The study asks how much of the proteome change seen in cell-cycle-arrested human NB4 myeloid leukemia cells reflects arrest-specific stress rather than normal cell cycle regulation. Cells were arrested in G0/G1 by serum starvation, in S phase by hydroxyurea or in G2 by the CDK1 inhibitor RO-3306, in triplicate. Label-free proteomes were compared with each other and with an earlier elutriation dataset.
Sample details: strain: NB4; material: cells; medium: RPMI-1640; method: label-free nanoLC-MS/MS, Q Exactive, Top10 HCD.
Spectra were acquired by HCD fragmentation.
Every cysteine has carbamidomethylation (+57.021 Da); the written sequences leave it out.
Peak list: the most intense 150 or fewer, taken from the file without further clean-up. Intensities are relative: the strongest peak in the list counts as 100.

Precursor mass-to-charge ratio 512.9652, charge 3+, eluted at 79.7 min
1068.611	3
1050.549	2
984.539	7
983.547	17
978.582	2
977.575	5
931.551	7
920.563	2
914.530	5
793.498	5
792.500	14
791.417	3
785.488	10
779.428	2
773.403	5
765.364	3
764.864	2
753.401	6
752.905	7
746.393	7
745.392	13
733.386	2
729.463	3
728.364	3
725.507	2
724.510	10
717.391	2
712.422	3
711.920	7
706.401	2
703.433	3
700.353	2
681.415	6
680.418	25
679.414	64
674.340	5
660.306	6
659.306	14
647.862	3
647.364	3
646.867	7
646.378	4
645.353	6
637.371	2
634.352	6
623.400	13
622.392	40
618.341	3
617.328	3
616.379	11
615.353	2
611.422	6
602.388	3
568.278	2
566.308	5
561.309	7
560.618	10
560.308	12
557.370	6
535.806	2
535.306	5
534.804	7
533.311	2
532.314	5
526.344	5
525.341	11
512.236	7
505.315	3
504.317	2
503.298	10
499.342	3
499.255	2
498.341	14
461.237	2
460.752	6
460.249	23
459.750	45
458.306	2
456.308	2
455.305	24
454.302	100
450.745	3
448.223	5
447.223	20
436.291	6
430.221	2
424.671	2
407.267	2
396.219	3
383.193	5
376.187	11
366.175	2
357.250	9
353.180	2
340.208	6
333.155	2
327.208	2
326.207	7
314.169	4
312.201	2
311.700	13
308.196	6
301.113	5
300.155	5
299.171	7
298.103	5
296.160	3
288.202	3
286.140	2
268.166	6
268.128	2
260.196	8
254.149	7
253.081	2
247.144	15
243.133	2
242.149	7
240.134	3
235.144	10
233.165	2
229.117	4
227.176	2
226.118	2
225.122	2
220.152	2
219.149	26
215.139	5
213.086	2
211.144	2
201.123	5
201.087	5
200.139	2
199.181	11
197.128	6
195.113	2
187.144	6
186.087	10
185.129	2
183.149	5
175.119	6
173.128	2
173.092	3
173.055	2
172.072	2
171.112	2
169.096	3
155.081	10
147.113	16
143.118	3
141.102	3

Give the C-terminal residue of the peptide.
The residue is lysine (K).

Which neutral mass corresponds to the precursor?
M = (m/z − 1.00728) × 3 = 1535.874 Da.

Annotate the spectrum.
147.113: y1 +K
260.196: y2 +L
357.250: y3 +P
454.302: y4 +P
525.341: y5 +A
622.392: y6 +P
311.700: y6 2+
679.414: y7 +G
340.208: y7 2+
792.500: y8 +I
920.563: y9 +Q
977.575: y10 +G
247.144: b2 +FV
376.187: b3 +E
447.223: b4 +A
560.308: b5 +L
617.328: b6 +G
745.392: b7 +Q
436.291: y4-H2O
728.364: b7-NH3
219.149: a2
532.314: a5
717.391: a7
141.102: internal PA-CO
143.118: internal LG-CO
155.081: internal GP
169.096: internal PA
171.112: internal LG
173.092: internal EA-CO
183.149: internal PL-CO
185.129: internal AL
186.087: internal GQ
195.113: internal PP
201.087: internal EA
201.123: internal VE-CO
211.144: internal PL
226.118: internal GPA
229.117: internal VE
242.149: internal QI
268.166: internal IGP
296.160: internal EAL-H2O
299.171: internal LGQ
300.155: internal VEA
308.196: internal PPL
314.169: internal EAL
220.152: a2 13C
312.201: y6 2+ 13C
448.223: b4 13C
455.305: y4 13C
456.308: y4 13C2
526.344: y5 13C
561.309: b5 13C
623.400: y6 13C
680.418: y7 13C
681.415: y7 13C2
746.393: b7 13C
793.498: y8 13C
978.582: y10 13C

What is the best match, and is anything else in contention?
FVEALGQIGPAPPLK (almost certain)